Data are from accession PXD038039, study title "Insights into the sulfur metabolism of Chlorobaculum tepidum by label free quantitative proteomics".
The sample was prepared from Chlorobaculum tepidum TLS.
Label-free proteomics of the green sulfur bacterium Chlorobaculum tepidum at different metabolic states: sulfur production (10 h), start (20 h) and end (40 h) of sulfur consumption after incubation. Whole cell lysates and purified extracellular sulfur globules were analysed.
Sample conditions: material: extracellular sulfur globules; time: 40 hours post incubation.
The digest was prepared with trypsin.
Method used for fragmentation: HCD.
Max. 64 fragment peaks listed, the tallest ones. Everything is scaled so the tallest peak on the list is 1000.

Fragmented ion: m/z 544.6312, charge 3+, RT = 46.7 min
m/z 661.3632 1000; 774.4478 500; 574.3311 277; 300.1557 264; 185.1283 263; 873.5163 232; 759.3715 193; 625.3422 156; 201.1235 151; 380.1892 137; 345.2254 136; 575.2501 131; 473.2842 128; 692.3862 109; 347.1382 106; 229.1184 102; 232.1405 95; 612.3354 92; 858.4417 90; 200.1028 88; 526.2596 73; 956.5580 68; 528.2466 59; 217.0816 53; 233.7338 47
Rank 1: ALDLAQM[+15.9949]VLSTQLGR
Confidence in the match: almost certain, 99%
Other candidates: -
Modified residues: oxidation on M7; Precursor mass error: +0.3 ppm; Bonds covered: 10 of 14; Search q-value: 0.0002; Protein match: FusA/NodT family protein (CT0376, Q8KFF1); Protein positions: 213-227; Organism: Chlorobaculum tepidum; Measured neutral mass: 1630.872 Da; Order not fixed by the main ion series: A1-L2, L4-Q6, G14-R15
Peaks accounted for: 232.14 -> y2, 345.23 -> y3, 473.28 -> y4, 574.33 -> y5, 661.36 -> y6, 774.45 -> y7, 873.52 -> y8, 185.13 -> b2, 300.16 -> b3, 612.34 -> b6, 759.37 -> b7, 858.44 -> b8, 956.56 -> y9-CH4SO, 200.10 -> internal-AQ, 201.12 -> internal-LS, 229.12 -> internal-LD, 347.14 -> internal-AQM[+15.9949]